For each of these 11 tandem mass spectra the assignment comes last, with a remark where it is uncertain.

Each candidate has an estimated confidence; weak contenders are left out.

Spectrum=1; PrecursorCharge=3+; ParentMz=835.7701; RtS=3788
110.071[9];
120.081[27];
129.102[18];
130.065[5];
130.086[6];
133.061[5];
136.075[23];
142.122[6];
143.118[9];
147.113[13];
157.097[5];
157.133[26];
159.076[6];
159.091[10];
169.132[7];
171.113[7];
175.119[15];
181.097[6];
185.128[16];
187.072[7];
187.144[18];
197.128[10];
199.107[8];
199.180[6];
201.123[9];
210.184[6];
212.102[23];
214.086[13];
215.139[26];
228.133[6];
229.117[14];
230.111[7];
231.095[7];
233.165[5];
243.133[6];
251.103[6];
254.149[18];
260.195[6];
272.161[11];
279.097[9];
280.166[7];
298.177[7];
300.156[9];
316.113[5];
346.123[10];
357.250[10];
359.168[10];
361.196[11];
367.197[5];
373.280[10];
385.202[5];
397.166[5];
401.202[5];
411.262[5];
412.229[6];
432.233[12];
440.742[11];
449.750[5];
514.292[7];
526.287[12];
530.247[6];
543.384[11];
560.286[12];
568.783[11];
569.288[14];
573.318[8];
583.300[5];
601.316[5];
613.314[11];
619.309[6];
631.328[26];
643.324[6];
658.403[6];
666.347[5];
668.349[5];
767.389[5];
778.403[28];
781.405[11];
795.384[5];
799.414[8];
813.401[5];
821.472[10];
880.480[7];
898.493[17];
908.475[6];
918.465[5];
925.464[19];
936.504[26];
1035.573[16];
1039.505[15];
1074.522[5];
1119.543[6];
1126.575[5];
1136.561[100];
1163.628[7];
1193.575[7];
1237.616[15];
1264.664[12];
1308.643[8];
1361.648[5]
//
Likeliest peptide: ITGIESPAVLDATTPNFFAQAWR - probable
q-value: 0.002
Measured neutral mass: 2504.288 Da
Annotated peaks:
1136.561 y9
778.403 y6
120.081 Imm-F
215.139 b2
631.328 y5
925.464 y7
187.144 a2
254.149 b3-18
175.119 y1
1039.505 y8
1237.616 y10
569.288 y9^2+ iso1
432.233 y3
560.286 y4
568.783 y9^2+
272.161 b3
361.196 y2
359.168 internal PNF
197.128 b2-18
159.091 Imm-W
300.156 internal GIE
573.318 a6
514.292 b5
1119.543 y9-17
619.309 y10^2+
401.202 internal TGIE
601.316 b6
583.300 b6-18

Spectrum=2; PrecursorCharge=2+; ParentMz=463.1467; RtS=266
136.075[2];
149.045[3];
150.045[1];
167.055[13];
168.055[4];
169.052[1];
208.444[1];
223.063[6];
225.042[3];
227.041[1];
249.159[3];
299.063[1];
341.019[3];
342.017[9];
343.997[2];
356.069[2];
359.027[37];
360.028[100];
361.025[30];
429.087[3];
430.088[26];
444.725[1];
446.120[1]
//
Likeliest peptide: no peptide assigned
Measured neutral mass: 924.279 Da

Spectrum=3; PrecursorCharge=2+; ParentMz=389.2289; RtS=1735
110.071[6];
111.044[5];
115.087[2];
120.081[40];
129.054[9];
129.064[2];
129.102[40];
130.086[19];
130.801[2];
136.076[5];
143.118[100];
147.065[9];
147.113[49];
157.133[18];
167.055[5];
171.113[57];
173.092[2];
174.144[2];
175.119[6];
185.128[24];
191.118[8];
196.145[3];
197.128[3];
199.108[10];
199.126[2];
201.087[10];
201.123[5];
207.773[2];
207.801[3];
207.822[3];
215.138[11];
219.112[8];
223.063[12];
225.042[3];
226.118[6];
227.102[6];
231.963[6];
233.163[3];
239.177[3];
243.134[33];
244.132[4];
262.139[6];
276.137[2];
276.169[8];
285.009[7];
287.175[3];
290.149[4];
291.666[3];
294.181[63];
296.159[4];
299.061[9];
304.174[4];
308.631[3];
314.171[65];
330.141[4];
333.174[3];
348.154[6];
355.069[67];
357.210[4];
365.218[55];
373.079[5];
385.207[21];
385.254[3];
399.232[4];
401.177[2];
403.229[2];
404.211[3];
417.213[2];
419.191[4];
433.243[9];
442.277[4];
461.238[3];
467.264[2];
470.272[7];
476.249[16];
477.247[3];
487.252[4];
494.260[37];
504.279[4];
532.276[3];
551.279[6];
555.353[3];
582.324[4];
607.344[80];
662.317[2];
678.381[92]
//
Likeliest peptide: VALEAFK - probable
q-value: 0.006
Measured neutral mass: 776.443 Da
Annotated peaks:
143.118 a2
678.381 y6
607.344 y5
314.171 internal ALE
294.181 y2
171.113 b2
365.218 y3
147.113 y1
120.081 Imm-F
129.102 y1-18
494.260 y4
243.134 internal LE
185.128 internal AL
385.207 internal ALEA
130.086 y1-17
157.133 internal AL-28
476.249 y4-18
215.138 internal LE-28
201.087 internal EA
219.112 internal AF
276.169 y2-18
191.118 internal AF-28
348.154 internal EAF
304.174 y5^2+
330.141 internal EAF-18
296.159 internal ALE-18
461.238 internal LEAF
173.092 internal EA-28

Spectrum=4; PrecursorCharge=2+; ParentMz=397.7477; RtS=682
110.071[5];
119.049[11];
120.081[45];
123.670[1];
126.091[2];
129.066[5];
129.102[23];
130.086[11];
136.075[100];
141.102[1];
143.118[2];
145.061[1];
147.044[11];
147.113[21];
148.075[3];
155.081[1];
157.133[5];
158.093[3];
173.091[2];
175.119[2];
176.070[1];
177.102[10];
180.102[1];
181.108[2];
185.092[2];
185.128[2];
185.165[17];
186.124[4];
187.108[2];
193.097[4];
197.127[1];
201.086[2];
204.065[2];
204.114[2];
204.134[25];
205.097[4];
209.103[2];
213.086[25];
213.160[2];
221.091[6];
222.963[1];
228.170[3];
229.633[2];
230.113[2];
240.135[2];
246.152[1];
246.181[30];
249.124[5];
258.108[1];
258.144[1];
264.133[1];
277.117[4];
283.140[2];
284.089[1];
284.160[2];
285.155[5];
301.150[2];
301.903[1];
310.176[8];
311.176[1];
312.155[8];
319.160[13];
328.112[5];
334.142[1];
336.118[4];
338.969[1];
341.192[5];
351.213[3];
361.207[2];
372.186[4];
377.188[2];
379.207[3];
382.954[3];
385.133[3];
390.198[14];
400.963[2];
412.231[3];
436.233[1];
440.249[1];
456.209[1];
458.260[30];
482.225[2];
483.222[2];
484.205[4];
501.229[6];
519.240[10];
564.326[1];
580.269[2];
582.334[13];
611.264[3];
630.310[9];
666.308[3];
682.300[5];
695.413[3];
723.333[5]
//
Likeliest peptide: VIGIAHGK - probable
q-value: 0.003
Measured neutral mass: 793.481 Da
Annotated peaks:
204.134 y2
129.102 y1-18
147.113 y1
185.165 a2
582.334 y6
130.086 y1-17
341.192 y3
110.071 Imm-H
186.124 y2-18
412.231 y4
695.413 y7
213.160 b2
187.108 y2-17

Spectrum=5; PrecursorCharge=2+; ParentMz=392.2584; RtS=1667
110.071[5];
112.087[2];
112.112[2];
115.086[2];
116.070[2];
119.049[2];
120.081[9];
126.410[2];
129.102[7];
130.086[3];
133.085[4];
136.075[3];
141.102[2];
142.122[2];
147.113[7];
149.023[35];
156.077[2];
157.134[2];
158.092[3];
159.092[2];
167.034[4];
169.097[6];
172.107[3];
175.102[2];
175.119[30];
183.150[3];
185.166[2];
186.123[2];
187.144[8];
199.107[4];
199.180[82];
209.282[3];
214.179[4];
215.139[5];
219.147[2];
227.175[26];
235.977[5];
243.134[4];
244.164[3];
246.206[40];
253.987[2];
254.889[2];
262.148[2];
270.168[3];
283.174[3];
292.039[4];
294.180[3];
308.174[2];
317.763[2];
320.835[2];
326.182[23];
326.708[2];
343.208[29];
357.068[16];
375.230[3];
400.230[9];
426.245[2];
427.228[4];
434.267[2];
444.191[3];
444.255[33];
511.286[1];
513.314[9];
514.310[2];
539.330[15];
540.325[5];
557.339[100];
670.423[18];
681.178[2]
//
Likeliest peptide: LLLTPAR - probable
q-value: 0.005
Measured neutral mass: 782.502 Da
Annotated peaks:
557.339 y5
199.180 a2
444.255 y4
175.119 y1
343.208 y3
227.175 b2
326.182 y3-17
670.423 y6
539.330 y5-18
187.144 internal LT-28
169.097 internal PA
215.139 internal LT
199.107 internal TP
427.228 y4-17
158.092 y1-17
270.168 y5-18^2+
112.087 Imm-R-17
141.102 internal PA-28
326.708 y6-18^2+
426.245 y4-18

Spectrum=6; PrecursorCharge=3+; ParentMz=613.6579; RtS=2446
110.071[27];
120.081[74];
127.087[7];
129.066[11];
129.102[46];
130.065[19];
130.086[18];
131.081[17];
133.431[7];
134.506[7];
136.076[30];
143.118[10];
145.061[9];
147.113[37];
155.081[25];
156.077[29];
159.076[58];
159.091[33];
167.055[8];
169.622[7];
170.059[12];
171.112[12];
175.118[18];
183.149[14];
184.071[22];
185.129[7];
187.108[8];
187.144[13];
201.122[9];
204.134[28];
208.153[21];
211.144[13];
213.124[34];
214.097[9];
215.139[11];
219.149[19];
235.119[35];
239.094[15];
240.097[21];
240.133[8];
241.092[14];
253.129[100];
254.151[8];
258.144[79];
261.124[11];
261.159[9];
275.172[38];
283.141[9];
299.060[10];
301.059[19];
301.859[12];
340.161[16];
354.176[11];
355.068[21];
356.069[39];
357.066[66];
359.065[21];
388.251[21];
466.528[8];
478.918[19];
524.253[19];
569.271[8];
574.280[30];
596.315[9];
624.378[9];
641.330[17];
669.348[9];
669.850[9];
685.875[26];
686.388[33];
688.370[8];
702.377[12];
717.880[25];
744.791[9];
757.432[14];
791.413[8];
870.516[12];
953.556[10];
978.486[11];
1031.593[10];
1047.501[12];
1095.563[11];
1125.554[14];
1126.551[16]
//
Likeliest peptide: no peptide assigned
Measured neutral mass: 1837.952 Da

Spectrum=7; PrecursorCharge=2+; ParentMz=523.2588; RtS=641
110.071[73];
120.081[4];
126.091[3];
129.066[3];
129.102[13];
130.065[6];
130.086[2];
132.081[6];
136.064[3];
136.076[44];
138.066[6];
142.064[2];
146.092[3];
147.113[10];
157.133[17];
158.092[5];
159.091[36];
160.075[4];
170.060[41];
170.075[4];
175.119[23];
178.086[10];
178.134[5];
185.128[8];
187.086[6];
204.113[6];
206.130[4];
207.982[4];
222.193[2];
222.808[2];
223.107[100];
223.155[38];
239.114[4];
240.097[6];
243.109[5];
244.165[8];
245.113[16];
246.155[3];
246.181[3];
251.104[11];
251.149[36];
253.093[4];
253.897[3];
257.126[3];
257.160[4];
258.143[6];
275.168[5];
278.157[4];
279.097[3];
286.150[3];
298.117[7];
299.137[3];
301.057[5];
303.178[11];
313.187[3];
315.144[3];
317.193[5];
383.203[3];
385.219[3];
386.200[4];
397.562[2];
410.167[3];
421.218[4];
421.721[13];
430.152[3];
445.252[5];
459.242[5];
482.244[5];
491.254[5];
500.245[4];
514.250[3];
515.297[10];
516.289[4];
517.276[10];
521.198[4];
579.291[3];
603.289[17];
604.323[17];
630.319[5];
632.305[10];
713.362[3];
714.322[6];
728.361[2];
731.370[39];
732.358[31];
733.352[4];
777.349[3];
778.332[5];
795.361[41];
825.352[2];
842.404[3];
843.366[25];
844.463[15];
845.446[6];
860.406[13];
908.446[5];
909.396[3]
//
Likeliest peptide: HLTDGM[+15.9949]TVR - possible
Measured neutral mass: 1044.503 Da
Annotated peaks:
110.071 Imm-H
795.361 y7
731.370 y7-64
223.155 a2
251.149 b2
175.119 y1
908.446 y8
158.092 y1-17
630.319 y6-64
778.332 y7-17
491.254 precursor-64^2+
257.160 y2-17
579.291 y5
777.349 y7-18
514.250 precursor-18^2+

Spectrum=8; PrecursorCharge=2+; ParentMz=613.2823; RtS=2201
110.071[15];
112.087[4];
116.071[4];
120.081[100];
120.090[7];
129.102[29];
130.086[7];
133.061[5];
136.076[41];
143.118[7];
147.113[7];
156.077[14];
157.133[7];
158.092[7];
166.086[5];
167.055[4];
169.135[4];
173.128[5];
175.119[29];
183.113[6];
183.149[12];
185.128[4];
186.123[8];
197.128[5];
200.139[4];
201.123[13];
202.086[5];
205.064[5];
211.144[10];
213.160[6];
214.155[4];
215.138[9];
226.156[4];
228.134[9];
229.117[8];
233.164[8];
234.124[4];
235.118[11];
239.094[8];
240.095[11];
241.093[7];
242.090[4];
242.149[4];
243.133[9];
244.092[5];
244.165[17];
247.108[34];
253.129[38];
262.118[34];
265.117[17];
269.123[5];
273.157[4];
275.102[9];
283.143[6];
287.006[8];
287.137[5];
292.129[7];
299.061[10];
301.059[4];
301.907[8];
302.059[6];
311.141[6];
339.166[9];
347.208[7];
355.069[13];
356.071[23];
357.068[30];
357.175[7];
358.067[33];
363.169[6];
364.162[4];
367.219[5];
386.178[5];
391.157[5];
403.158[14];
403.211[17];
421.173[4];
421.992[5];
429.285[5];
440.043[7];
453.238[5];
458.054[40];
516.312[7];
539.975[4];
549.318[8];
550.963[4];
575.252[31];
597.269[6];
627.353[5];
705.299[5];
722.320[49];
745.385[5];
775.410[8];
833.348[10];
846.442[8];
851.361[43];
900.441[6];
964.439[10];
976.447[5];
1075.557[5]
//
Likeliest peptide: GGFIEFGDNNR - probable
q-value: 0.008
Measured neutral mass: 1224.550 Da
Annotated peaks:
120.081 Imm-F
722.320 y6
851.361 y7
262.118 b3
575.252 y5
175.119 y1
833.348 y7-18
964.439 y8
158.092 y1-17
386.178 y3-17
705.299 y6-17
234.124 a3
112.087 Imm-R-17

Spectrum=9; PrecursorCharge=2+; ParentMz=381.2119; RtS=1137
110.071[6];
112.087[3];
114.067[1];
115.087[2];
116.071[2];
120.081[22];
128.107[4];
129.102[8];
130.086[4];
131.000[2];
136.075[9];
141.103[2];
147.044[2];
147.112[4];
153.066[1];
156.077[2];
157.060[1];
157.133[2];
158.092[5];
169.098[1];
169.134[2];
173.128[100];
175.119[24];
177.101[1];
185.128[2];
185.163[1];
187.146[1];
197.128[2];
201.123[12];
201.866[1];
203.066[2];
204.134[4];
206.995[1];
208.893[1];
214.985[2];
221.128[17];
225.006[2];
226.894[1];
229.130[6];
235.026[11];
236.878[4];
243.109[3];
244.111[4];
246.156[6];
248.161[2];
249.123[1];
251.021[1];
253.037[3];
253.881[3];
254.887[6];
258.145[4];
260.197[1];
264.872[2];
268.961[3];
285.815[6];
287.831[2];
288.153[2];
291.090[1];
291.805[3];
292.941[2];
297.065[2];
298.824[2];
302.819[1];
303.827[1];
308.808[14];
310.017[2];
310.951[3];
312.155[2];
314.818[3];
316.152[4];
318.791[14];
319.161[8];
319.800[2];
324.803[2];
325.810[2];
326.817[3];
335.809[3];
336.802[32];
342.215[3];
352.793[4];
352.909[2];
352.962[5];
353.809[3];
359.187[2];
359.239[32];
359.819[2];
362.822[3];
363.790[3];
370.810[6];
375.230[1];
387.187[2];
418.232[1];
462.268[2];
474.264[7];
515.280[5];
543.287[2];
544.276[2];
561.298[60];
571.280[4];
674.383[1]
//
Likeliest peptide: SLSDIAR - probable
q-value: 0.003
Measured neutral mass: 760.409 Da
Annotated peaks:
173.128 a2
561.298 y5
359.239 y3
175.119 y1
201.123 b2
474.264 y4
229.130 y2-17
246.156 y2
158.092 y1-17
316.152 internal LSD
112.087 Imm-R-17
342.215 y3-17
544.276 y5-17
157.133 internal IA-28
288.153 b3
387.187 internal SDIA
203.066 internal SD
543.287 y5-18
185.128 internal IA
674.383 y6

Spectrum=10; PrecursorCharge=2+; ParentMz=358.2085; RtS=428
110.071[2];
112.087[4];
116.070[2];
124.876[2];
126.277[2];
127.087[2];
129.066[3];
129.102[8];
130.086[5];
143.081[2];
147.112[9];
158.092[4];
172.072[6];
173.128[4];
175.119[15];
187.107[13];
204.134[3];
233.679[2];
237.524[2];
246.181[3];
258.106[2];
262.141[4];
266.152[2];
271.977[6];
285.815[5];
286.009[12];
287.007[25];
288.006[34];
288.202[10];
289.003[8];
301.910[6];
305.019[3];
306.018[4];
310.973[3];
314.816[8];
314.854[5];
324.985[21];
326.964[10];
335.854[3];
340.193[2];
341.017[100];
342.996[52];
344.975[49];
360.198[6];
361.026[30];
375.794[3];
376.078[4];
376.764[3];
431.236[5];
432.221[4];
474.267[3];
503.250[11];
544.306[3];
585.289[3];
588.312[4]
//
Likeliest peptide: unknown
Measured neutral mass: 714.402 Da

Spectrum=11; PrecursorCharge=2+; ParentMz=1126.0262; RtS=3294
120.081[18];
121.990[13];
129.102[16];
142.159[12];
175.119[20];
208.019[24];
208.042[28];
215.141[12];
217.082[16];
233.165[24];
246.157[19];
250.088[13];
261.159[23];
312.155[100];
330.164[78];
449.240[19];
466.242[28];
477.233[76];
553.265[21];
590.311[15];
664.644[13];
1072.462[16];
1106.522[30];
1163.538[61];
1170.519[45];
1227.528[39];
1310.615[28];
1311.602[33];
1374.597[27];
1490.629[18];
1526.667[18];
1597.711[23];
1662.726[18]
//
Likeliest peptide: DTLFIATDFGPGSM[+15.9949]TQSGYAR - confident
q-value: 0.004
Measured neutral mass: 2250.038 Da
Annotated peaks:
312.155 b3-18
330.164 b3
477.233 b4
1163.538 y12-64
1170.519 y11
1227.528 y12
1106.522 y11-64
466.242 y4
1310.615 y13-64
1374.597 y13
233.165 internal LF-28
261.159 internal LF
1597.711 y16-64
553.265 y5
175.119 y1
246.157 y2
449.240 a4
120.081 Imm-F
217.082 b2
590.311 b5

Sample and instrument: enzyme=trypsin. MS2 spectra: HCD, acquired on Q Exactive.